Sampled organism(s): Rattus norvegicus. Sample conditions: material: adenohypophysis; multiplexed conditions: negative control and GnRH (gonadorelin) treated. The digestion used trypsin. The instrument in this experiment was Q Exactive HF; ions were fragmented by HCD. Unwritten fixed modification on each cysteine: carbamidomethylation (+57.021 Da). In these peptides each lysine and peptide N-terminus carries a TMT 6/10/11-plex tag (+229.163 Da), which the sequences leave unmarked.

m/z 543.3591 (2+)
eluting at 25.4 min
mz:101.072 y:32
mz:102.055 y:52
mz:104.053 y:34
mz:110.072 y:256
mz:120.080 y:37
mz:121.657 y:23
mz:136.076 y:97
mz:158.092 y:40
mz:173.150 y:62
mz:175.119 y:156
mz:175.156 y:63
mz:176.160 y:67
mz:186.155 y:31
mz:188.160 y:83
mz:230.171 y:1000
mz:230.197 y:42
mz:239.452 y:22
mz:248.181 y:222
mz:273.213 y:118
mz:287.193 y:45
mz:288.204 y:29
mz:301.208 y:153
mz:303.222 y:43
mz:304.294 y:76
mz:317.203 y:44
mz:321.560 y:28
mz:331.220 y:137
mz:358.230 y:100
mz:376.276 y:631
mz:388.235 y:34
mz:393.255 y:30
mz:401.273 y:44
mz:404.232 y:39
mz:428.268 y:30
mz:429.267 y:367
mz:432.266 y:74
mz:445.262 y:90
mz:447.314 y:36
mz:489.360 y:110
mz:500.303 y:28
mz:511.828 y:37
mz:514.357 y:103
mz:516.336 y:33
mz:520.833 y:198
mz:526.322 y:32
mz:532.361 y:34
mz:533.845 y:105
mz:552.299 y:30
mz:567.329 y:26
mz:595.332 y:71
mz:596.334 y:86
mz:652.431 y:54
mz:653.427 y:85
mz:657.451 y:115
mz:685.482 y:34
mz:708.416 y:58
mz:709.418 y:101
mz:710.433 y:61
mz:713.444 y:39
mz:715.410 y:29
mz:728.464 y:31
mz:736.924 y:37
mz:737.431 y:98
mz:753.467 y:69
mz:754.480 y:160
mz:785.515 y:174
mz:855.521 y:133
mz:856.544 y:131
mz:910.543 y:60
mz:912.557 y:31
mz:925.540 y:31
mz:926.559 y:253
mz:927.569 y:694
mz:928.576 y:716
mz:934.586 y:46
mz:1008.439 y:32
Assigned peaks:
m/z 376.276: y1
m/z 447.314: y2
m/z 657.451: y4
m/z 785.515: y6
m/z 393.255: y6²⁺
m/z 301.208: b1
m/z 358.230: b2
m/z 429.267: b3
m/z 273.213: a1
m/z 401.273: a3
m/z 230.171: tag ion
Suggested sequence: AGALPAK [probable, 90%]
PTMs: only the fixed ones
Elemental formula: C44[13C]8H90N10[15N]2O12
Calculated mass: 1084.7010 Da
Mass error: +2.4 ppm
From protein: 15-oxoprostaglandin 13-reductase (Ptgr3, D4A264)
Protein positions: 286-292
Neutral mass: 1084.704 Da
Order not shown by the fragments: L4-P5